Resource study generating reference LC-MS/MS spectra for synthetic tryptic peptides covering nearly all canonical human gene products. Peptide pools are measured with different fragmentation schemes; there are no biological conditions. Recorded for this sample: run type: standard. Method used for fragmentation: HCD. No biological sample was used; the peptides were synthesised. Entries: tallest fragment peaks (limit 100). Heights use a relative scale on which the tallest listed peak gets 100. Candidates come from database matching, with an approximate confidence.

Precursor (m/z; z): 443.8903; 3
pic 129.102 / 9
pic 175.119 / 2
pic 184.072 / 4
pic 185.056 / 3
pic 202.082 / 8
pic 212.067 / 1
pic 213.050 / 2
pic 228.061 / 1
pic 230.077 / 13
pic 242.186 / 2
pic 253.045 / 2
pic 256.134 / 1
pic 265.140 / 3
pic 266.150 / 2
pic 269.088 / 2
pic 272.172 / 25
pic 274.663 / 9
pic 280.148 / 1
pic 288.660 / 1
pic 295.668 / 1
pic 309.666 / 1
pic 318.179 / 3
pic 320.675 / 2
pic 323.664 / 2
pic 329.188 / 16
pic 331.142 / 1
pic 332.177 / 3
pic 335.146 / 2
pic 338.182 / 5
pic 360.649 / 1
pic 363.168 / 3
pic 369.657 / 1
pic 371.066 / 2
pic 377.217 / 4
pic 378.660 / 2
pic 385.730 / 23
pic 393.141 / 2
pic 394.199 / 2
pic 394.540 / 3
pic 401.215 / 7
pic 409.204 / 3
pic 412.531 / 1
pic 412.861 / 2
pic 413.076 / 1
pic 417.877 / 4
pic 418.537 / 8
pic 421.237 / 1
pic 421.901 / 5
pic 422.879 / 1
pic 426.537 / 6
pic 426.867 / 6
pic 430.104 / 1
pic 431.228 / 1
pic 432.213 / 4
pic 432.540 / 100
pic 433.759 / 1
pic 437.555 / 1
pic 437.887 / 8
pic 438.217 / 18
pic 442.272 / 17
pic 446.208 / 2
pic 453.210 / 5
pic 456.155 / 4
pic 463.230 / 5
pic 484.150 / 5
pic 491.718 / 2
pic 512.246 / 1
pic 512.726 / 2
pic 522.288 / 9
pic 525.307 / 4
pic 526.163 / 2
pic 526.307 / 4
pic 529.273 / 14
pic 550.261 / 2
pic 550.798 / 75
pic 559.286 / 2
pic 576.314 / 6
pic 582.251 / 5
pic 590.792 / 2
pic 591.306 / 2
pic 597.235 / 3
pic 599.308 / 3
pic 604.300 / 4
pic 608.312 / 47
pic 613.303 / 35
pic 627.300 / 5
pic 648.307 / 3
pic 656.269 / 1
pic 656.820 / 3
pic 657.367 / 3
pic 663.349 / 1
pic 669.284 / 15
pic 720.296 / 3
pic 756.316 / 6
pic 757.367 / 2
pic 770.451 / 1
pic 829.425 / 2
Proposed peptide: NDGC(cam)LLKQEPR
Confidence: 0.99
Lower-ranked matches: none found
Monoisotopic mass: 1328.6507 Da; Share of listed intensity explained: 47%; Order not fixed by the main ion series: none
Fragment matches:
mz,ion
175.119,y1
272.172,y2
401.215,y3
529.273,y4
265.140,y4²⁺
657.367,y5
329.188,y5²⁺
770.451,y6
385.730,y6²⁺
442.272,y7²⁺
522.288,y8²⁺
550.798,y9²⁺
608.312,y10²⁺
230.077,b2
512.246,y4-NH3
256.134,y4-H2O²⁺
320.675,y5-NH3²⁺
377.217,y6-NH3²⁺
433.759,y7-NH3²⁺
599.308,y10-H2O²⁺
212.067,b2-H2O
213.050,b2-NH3
269.088,b3-H2O
430.104,b4-NH3
656.269,b6-NH3
202.082,a2
437.887,precursor-H2O³⁺
438.217,precursor-NH3³⁺
242.186,internal LK
331.142,internal GC(cam)L